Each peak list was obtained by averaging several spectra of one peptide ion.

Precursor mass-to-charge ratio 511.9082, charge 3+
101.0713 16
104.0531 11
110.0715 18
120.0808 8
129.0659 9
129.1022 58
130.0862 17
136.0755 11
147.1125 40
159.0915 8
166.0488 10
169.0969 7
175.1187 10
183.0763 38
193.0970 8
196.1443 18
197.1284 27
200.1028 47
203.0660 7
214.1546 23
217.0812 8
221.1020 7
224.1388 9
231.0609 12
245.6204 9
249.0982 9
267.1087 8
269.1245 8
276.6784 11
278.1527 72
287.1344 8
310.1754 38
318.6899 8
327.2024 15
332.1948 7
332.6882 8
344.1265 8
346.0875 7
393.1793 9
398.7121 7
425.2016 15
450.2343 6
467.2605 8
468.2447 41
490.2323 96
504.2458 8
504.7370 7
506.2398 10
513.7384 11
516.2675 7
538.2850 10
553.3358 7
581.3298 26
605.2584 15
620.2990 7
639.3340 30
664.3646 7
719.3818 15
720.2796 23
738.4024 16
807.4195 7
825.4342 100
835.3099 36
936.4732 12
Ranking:
1) QIKDLTDDDPDMK | 99%
Modified residues: none | Backbone bonds with an ion: 7 of 12 | Order not shown by the fragments: Q1-T6
Matched peaks: 101.07: a1, 104.05: immonium M, 129.10: y1-H2O, 130.09: y1-NH3, 147.11: y1, 203.07: internal DD-CO, 214.15: a2, 217.08: internal TD, 224.14: b2-H2O, 231.06: internal DD, 245.62: y4(2+), 278.15: y2, 344.13: internal PDM, 346.09: internal DDD, 393.18: y3, 398.71: b7-H2O(2+), 467.26: b4-H2O, 468.24: b4-NH3, 490.23: y4, 513.74: b9-H2O(2+), 581.33: b5-NH3, 605.26: y5, 720.28: y6, 835.31: y7

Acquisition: Taxonomy: Escherichia coli. Peptide fragmentation: HCD.